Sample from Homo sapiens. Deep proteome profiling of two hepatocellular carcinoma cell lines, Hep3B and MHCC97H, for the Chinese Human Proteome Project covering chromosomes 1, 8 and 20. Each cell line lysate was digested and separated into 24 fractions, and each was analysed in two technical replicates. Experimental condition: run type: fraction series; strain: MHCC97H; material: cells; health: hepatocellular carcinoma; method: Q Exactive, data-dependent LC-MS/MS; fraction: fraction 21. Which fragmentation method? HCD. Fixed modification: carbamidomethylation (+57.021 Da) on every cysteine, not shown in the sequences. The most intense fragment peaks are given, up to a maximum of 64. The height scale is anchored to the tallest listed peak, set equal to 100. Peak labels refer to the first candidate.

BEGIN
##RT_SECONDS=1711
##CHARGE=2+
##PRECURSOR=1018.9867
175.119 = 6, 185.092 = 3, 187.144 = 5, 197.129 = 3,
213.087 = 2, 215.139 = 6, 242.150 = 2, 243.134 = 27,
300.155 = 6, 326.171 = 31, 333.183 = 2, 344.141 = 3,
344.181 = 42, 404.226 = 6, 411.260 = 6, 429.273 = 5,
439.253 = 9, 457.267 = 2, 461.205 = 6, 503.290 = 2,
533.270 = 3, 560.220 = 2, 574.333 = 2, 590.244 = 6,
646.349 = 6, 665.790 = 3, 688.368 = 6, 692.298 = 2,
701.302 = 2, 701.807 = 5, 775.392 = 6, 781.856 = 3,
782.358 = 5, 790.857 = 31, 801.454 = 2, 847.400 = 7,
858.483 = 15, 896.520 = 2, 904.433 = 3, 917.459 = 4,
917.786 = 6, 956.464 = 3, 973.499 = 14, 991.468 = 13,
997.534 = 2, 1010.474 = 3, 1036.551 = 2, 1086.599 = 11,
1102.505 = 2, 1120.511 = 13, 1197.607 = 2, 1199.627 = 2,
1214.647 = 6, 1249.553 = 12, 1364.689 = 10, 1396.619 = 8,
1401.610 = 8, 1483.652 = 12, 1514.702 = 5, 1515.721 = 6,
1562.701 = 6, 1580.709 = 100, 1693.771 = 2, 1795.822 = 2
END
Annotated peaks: y14 1580.709, b3 344.181, b3-H2O 326.171, y14^2 790.857, b2 243.134, y9 991.468, y10 1120.511, y11 1249.553, y13 1483.652, b4-H2O 439.253, y12 1396.619, y15^2 847.400, a2 215.139, y7 775.392, internal-PSFEE 590.244, y14-H2O 1562.701, y4 404.226, internal-PSFE 461.205, y6 646.349, y1 175.119, a4 429.273, b8 917.459, internal-PS 185.092, precursor-NH3^2 1010.474, y8 904.433, y5 533.270, y14-H2O^2 781.856, y10-H2O 1102.505, y3 333.183, b4 457.267
Best match: LETLPSFEESEELEAASR
How sure: confident
Competing matches: nothing close
Molecular formula: C87H137N21O35; Calculated mass: 2035.9586 Da; Precursor error: +0.1 ppm; Cleavages seen: 15 of 17; Protein match: Neuron navigator 2 (NAV2, Q8IVL1); Species: Homo sapiens; Observed mass: 2035.959 Da; Residues whose order the peaks leave open: L1-E2, A16-S17